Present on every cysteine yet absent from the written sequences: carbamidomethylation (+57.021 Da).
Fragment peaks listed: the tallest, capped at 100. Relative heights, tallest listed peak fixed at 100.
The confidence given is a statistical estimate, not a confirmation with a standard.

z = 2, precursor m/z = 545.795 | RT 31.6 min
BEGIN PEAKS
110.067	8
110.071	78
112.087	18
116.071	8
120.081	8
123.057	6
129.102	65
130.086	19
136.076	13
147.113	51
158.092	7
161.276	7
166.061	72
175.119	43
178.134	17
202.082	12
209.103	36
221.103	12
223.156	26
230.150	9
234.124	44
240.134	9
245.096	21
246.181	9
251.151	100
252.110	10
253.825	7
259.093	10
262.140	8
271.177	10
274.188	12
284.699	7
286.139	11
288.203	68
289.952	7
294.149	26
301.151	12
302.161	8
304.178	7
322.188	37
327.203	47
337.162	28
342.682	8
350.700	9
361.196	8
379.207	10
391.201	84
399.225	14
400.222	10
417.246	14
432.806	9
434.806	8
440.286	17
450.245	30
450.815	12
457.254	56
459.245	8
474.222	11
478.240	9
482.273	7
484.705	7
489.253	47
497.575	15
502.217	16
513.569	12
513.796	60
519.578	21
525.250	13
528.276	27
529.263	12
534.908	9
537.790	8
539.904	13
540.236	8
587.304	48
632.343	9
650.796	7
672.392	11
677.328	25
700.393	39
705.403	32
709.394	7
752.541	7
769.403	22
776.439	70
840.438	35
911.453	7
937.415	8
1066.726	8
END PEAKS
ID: IHAHQLPM(+15.99)K
Probability correct: 0.99
Runners-up: none in contention
Modifications: oxidation on M8
Chemical formula: C48H79N15O12S
Theoretical neutral mass: 1089.5753 Da
Bonds covered: 8 of 8
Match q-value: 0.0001
Protein: Stage 0 sporulation protein (GQ588_00860, A0A857DET4)
Protein positions: 93-101
Neutral mass: 1089.575 Da
Explained peaks: immonium H at 110.071; y1-H2O at 129.102; y1-NH3 at 130.086; y1 at 147.113; a2 at 223.156; y2-CH4SO at 230.150; b2 at 251.151; y2 at 294.149; b3-H2O at 304.178; b3 at 322.188; y3-CH4SO at 327.203; AHQ internal at 337.162; b6++ at 350.700; HQL internal at 379.207; y3 at 391.201; b7++ at 399.225; y4-CH4SO at 440.286; AHQL internal at 450.245; y8-CH4SO++ at 457.254; b4 at 459.245; HAHQ internal at 474.222; y8++ at 489.253; prec-CH4SO++ at 513.796; b5 at 587.304; y5 at 632.343; a6 at 672.392; b6 at 700.393; y6-CH4SO at 705.403; y6 at 769.403; y7-CH4SO at 776.439; y7 at 840.438

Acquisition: Biological source: Dehalobacter restrictus. Cell-free extracts and soluble and membrane fractions from cultures grown on H2 with tetrachloroethene were analysed by discovery shotgun proteomics. These runs guided peptide selection for a targeted, heavy-peptide quantification. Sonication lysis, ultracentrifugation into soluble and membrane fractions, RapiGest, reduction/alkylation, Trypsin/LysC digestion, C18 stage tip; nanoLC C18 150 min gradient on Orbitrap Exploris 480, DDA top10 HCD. The peptides result from digestion with trypsin. Precursors were fragmented using HCD; instrument: Orbitrap Exploris 480.